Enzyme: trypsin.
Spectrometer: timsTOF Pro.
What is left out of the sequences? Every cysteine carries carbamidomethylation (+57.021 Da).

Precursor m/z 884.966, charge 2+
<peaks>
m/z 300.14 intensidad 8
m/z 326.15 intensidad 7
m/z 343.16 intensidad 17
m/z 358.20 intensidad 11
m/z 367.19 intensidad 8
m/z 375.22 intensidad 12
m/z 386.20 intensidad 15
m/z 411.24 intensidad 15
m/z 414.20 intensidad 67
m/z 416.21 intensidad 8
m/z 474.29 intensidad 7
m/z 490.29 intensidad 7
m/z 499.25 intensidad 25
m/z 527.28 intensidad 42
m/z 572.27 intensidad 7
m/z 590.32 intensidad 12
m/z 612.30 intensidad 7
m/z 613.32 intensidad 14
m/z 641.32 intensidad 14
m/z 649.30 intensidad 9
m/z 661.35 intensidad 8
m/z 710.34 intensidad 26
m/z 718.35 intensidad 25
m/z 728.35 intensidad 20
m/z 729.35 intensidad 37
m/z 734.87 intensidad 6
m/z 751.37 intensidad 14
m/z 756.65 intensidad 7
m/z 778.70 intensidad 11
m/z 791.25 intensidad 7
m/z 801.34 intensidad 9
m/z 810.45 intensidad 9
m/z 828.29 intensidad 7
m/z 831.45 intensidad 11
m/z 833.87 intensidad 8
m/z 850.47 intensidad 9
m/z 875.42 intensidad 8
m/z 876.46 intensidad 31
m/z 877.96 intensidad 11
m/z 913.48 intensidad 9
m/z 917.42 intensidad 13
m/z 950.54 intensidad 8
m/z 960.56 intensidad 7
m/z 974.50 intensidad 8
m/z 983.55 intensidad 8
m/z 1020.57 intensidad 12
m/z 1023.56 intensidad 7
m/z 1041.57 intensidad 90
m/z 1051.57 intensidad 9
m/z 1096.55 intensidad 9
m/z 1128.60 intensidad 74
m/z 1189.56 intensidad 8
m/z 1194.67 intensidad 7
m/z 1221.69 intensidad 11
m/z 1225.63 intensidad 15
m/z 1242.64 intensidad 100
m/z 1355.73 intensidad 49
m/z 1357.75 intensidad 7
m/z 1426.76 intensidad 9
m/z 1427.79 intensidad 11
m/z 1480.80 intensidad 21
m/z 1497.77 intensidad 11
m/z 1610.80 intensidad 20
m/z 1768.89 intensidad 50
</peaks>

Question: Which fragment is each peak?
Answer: [(343.16, "b4"), (358.20, "y3-NH3"), (375.22, "y3"), (386.20, "a5"), (414.20, "b5"), (474.29, "y4"), (527.28, "b6"), (613.32, "y11-NH3^2"), (641.32, "b7"), (710.34, "b8-H2O"), (718.35, "y6"), (728.35, "b8"), (831.45, "y7"), (876.46, "precursor-NH3^2"), (1023.56, "y9-H2O"), (1041.57, "y9"), (1051.57, "b11"), (1128.60, "y10"), (1225.63, "y11-NH3"), (1242.64, "y11"), (1355.73, "y12"), (1426.76, "y13"), (1480.80, "y14-NH3"), (1497.77, "y14")]

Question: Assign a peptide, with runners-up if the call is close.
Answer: AAEAAINSPLLEDVDLK
Confidence: confident, 99%

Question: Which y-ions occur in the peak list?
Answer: y3, y4, y6, y7, y9, y10, y11, y12, y13 and y14.

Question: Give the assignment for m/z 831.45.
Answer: m/z 831.45 is identified as y7, representing the last 7 residues (LEDVDLK), charge 1+.

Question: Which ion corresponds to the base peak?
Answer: The annotation at m/z 1242.64 is y11, which stands for the last 11 residues (NSPLLEDVDLK), charge 1+.

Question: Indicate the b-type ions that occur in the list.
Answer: b4, b5, b6, b7, b8 and b11.